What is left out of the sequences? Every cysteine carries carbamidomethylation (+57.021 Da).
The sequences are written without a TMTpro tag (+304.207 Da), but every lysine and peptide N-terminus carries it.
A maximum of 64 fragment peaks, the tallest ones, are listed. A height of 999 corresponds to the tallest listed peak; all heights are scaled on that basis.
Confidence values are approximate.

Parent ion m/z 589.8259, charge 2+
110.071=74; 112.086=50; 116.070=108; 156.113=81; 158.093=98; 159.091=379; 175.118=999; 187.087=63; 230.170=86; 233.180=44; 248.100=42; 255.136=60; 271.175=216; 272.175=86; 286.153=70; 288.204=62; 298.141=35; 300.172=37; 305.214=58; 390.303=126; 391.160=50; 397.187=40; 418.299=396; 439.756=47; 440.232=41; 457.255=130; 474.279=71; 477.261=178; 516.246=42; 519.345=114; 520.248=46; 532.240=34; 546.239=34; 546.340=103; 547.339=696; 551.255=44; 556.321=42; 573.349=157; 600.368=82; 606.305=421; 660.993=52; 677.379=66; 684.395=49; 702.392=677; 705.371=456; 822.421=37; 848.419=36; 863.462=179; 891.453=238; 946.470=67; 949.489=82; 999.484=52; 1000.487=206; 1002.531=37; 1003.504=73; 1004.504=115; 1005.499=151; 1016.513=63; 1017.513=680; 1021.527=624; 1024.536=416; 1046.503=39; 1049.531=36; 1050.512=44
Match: GDEVWLR
Assignment confidence: confident
Mods: only the fixed ones
Molecular formula: C47[13C]7H84N12[15N]2O15
Calculated mass: 1177.6416 Da
Matched intensity: 45%
Bonds covered: 5 of 6
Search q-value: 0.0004
Observed mass: 1177.637 Da
Residues the ladder does not order: G1-D2
Peak labels:
112.09: immonium R-NH3
158.09: y1-NH3
159.09: immonium W
175.12: y1
271.18: y2-NH3
272.18: int. WL-CO
286.15: int. VW
288.20: y2
300.17: int. WL
305.21: tag ion
457.26: y3-NH3
474.28: y3
477.26: b2
556.32: y4-NH3
573.35: y4
606.31: b3
677.38: a4
702.39: y5
705.37: b4
891.45: b5

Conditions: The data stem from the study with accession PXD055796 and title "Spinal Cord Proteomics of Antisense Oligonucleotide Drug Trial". This one is from Homo sapiens. Sample details: run type: fraction series; material: spinal cord tissue; extract: high-pH reversed-phase peptide fraction; fraction: 58. The protein sample was treated with trypsin for digestion. The instrument was Orbitrap Astral, and the fragmentation method was HCD.